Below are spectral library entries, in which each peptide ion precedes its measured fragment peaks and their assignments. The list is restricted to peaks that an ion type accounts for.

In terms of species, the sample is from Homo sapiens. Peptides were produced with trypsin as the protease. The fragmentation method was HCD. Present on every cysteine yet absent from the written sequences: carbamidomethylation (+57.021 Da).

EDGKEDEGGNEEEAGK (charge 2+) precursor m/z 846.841
| 129.10 | 26 | y1-H2O+,
| 130.09 | 5 | y1-NH3+,
| 147.11 | 8 | y1+,
| 186.12 | 21 | y2-H2O+,
| 204.13 | 21 | y2+,
| 227.06 | 3 | b2-H2O+,
| 275.17 | 24 | y3+,
| 284.09 | 1 | b3-H2O+,
| 301.12 | 1 | GNE internal,
| 315.17 | 2 | GKE internal,
| 386.20 | 3 | y4-H2O+,
| 404.21 | 12 | y4+,
| 412.18 | 7 | b4-H2O+,
| 430.19 | 5 | b4+,
| 515.25 | 1 | y5-H2O+,
| 533.26 | 10 | y5+,
| 541.23 | 12 | b5-H2O+,
| 559.24 | 10 | b5+,
| 656.25 | 8 | b6-H2O+,
| 662.30 | 3 | y6+,
| 674.26 | 9 | b6+,
| 696.30 | 7 | y13++,
| 716.30 | 1 | y14-NH3++,
| 724.81 | 36 | y14++,
| 776.34 | 3 | y7+,
| 782.32 | 8 | y15++,
| 785.29 | 5 | b7-H2O+,
| 803.31 | 7 | b7+,
| 833.37 | 6 | y8+,
| 837.84 | 100 | precursor-H2O++,
| 860.31 | 3 | b8+,
| 890.38 | 23 | y9+,
| 899.35 | 1 | b9-H2O+,
| 1001.41 | 3 | y10-H2O+,
| 1019.43 | 15 | y10+,
| 1117.42 | 1 | y11-NH3+,
| 1134.45 | 22 | y11+,
| 1160.42 | 3 | b11+,
| 1245.48 | 8 | y12-H2O+,
| 1263.50 | 28 | y12+,
| 1272.46 | 1 | b12-NH3+,
| 1289.48 | 1 | b12+,
| 1400.49 | 3 | b13-H2O+,
| 1471.56 | 2 | b14-H2O+,
| 1489.55 | 3 | b14+
Probability correct: 99%

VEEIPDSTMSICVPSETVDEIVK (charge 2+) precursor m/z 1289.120
| 197.13 | 4 | VP internal,
| 201.12 | 13 | a2+,
| 229.12 | 36 | b2+,
| 246.18 | 6 | y2+,
| 259.09 | 5 | EE internal,
| 300.12 | 4 | PDS internal,
| 358.16 | 68 | b3+,
| 471.24 | 6 | b4+,
| 532.21 | 6 | PDSTM internal,
| 803.45 | 7 | y7+,
| 871.40 | 6 | b8+,
| 1054.00 | 29 | y19++,
| 1089.48 | 5 | b10+,
| 1116.58 | 100 | y10+,
| 1215.64 | 12 | y11+,
| 1375.67 | 36 | y12+,
| 1575.80 | 24 | y14+,
| 2106.98 | 18 | y19+,
| 2107.97 | 28 | y19+ 13C
Probability correct: 99%